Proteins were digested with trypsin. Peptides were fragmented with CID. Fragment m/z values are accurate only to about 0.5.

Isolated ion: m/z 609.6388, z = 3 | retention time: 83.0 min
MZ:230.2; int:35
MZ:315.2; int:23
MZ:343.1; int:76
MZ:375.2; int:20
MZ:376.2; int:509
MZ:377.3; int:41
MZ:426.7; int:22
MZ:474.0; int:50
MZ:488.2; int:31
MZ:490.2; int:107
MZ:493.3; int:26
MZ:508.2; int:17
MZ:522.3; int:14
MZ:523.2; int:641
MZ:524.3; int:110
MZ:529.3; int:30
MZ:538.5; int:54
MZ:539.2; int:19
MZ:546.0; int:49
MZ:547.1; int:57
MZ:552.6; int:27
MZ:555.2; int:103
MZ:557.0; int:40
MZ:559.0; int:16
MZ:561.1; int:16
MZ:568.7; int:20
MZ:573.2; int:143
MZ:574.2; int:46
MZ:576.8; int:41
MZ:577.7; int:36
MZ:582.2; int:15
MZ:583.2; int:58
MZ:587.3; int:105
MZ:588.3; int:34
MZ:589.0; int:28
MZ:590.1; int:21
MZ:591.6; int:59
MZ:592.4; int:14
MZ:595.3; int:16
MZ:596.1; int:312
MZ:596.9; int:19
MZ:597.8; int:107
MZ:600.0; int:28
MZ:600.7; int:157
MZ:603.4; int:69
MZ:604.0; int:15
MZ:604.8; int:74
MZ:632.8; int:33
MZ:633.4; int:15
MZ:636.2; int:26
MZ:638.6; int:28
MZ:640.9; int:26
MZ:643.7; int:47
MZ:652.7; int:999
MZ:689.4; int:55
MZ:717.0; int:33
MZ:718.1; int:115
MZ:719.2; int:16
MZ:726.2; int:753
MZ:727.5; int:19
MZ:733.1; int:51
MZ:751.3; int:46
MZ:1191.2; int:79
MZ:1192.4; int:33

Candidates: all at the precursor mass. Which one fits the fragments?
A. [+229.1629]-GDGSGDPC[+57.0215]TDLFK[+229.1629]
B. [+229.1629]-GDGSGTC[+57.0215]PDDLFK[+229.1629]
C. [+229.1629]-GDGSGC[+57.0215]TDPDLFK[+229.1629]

Candidate A.

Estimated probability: 99%
Marked peaks:
mz,ion
652.7,b11²⁺
726.2,b12²⁺
523.2,y2
376.2,y1
596.1,b10²⁺
718.1,b6
524.3,y2 13C
587.3,b10-H2O²⁺
555.2,y7²⁺
1191.2,b10
538.5,b9²⁺
546.0,b4
751.3,y4
377.3,y1 13C
1192.4,b10 13C
488.2,b8²⁺
636.2,y3
426.7,y5²⁺
719.2,b6 13C